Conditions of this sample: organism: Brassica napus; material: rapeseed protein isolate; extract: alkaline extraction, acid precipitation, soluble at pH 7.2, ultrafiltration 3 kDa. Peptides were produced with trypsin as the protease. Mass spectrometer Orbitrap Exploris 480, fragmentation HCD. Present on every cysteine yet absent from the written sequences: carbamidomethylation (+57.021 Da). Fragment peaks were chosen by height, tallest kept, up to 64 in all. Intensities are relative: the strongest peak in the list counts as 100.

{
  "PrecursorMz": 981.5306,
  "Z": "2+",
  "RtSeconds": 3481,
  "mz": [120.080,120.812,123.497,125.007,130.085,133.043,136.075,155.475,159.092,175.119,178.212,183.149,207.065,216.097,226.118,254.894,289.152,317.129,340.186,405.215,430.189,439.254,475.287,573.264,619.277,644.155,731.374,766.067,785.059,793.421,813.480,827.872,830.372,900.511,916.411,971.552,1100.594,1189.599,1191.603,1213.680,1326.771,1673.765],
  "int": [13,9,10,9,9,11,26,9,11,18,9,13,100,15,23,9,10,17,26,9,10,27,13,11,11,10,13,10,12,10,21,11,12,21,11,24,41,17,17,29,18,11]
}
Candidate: YSGINTLLEASPLQGATVK
Confidence: 90%
Competing matches: none
Molecular formula: C87H144N22O29
Error: -0.2 ppm
Backbone bonds with an ion: 7 of 18
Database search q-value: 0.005
Protein match: Pollen Ole e 1 allergen and extensin family protein (HID58_059136, A0ABQ7ZS11)
Position in protein: 76-94
Taxon: Brassica napus
Measured neutral mass: 1961.047 Da
Order taken from the database: Y1-T6, P12-Q14, G15-K19
Peak assignments: 1100.594 y11, 1213.680 y12, 136.075 Imm-Y, 971.552 y10, 900.511 y9, 813.480 y8, 1326.771 y13, 475.287 y5, 731.374 b7-H2O, 619.277 b6-NH3, 130.085 y1-NH3